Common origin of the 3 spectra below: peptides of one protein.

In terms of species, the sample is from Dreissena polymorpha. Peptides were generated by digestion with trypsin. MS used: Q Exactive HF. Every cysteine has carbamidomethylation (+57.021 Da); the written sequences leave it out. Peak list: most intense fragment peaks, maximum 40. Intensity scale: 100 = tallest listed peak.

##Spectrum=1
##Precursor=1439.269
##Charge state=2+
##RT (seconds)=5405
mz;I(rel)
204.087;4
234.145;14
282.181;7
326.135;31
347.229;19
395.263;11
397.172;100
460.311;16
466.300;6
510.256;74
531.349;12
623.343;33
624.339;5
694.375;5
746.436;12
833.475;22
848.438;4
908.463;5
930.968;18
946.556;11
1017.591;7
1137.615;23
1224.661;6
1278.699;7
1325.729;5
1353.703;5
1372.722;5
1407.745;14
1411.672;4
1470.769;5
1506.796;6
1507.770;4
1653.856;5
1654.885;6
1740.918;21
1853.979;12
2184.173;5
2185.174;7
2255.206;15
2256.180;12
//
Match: [Acetyl]-GEPALIASDKISFVENFALSGSAAIISK
How sure: confident, 99%
Next best: none close
Peak labels: {"y2+": 234.145, "internal-PAL": 282.181, "b3+": 326.135, "y3+": 347.229, "internal-PALI": 395.263, "b4+": 397.172, "y4+": 460.311, "internal-PALIA": 466.300, "b5+": 510.256, "y5+": 531.349, "b6+": 623.343, "b7+": 694.375, "y8+": 746.436, "y9+": 833.475, "b16-H2O++": 848.438, "b17++": 930.968, "y10+": 946.556, "y11+": 1017.591, "b11+": 1137.615, "b12+": 1224.661, "y13+": 1278.699, "b13-H2O+": 1353.703, "y14+": 1407.745, "b14+": 1470.769, "y15+": 1506.796, "y16+": 1653.856, "y17+": 1740.918, "y18+": 1853.979, "y21+": 2184.173, "y21+ isotope": 2185.174, "y22+": 2255.206}

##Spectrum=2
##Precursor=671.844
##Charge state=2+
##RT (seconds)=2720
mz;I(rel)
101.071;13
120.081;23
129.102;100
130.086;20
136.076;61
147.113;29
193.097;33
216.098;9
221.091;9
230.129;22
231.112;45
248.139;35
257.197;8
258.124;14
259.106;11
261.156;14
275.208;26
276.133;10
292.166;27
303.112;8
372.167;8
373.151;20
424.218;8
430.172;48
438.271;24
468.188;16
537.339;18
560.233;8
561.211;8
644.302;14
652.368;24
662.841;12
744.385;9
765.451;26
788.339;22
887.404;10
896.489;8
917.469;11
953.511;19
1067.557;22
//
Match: QFNGMIDVYKK
How sure: confident, 99%
Next best: none close
Peak labels: {"a1+": 101.071, "F immonium": 120.081, "y1-H2O+": 129.102, "y1-NH3+": 130.086, "Y immonium": 136.076, "y1+": 147.113, "a2+": 248.139, "y2-H2O+": 257.197, "b2-H2O+": 258.124, "b2-NH3+": 259.106, "y2+": 275.208, "b2+": 276.133, "internal-YK": 292.166, "internal-NGM": 303.112, "b3-H2O+": 372.167, "b3-NH3+": 373.151, "b4-NH3+": 430.172, "y3+": 438.271, "y4+": 537.339, "b5-H2O+": 560.233, "b5-NH3+": 561.211, "y5+": 652.368, "parent-H2O++": 662.841, "y6+": 765.451, "b7-H2O+": 788.339, "b8-H2O+": 887.404, "y7+": 896.489, "y8+": 953.511, "y9+": 1067.557}

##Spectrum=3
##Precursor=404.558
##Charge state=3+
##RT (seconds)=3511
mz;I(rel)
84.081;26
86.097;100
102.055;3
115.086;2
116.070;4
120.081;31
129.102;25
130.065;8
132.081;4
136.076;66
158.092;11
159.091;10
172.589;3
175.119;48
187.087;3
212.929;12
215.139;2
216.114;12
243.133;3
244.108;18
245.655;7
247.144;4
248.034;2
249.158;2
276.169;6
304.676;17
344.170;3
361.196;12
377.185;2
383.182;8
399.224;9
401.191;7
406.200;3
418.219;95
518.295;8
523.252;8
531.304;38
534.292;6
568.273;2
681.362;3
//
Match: FKELYLGWR
How sure: confident, 99%
Next best: none close
Peak labels: {"K-NH3 immonium": 84.081, "L/I immonium": 86.097, "E immonium": 102.055, "F immonium": 120.081, "Y immonium": 136.076, "y1-NH3+": 158.092, "W immonium": 159.091, "y2-NH3++": 172.589, "y1+": 175.119, "internal-EL-CO": 215.139, "internal-GW-CO": 216.114, "internal-EL": 243.133, "internal-GW": 244.108, "b2+": 276.169, "y2-NH3+": 344.170, "y2+": 361.196, "y3-NH3+": 401.191, "internal-ELY": 406.200, "y3+": 418.219, "b4+": 518.295, "y4+": 531.304, "internal-KELY": 534.292, "b5+": 681.362}

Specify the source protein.
ADP/ATP translocase (DPMN_023716, A0A9D4RBM8).

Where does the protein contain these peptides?
GEPALIASDKISFVENFALSGSAAIISK (2-29), QFNGMIDVYKK (160-170), FKELYLGWR (297-305).

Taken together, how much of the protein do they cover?
Sequence coverage: 48/310 residues, 15%.